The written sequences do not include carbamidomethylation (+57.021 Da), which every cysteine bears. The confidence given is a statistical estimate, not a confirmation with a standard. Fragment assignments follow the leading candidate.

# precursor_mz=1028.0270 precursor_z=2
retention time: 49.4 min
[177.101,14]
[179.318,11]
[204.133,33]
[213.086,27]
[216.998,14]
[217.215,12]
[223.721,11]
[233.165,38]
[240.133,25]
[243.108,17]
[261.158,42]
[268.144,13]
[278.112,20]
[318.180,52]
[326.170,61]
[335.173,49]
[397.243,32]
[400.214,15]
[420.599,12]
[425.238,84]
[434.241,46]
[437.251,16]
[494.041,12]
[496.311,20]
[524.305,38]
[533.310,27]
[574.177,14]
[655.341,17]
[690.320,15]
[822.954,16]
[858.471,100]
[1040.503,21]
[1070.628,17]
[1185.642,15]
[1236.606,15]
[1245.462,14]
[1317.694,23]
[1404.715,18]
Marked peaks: y2 = 204.133; y3 = 335.173; y4 = 434.241; y5 = 533.310; y8 = 858.471; y10 = 1070.628; y11 = 1185.642; b2 = 261.158; b3 = 318.180; b6-NH3 = 690.320; a2 = 233.165; int. PD = 213.086; int. QN = 243.108; int. NY = 278.112; int. IPD = 326.170; int. DVIP = 425.238; int. PDIVV = 524.305; int. PDIVVM = 655.341
Interpretation: LFGFQNYDVIPDIVVMGK
Confidence: high, 99%
Modifications: none | Formula: C97H147N21O26S | Monoisotopic mass: 2054.0547 Da | Precursor mass error: -7.4 ppm | Backbone bonds with an ion: 9 of 17 | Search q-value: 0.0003 | Protein match: Aminotransferase (Fjoh_2591, A5FGQ7) | Residues: 228-245 | Protein's organism: Flavobacterium johnsoniae | Observed mass: 2054.039 Da | Stretches of unproven order: L1-F2, F4-Y7, V9-I10, P11-I13, G17-K18

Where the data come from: The sample material stems from Flavobacterium johnsoniae UW101. The sample: strain: UW101; material: soluble fraction; extract: SDS-PAGE gel bands, trypsin digest. For digestion, trypsin was used. Source instrument: Orbitrap Fusion Lumos.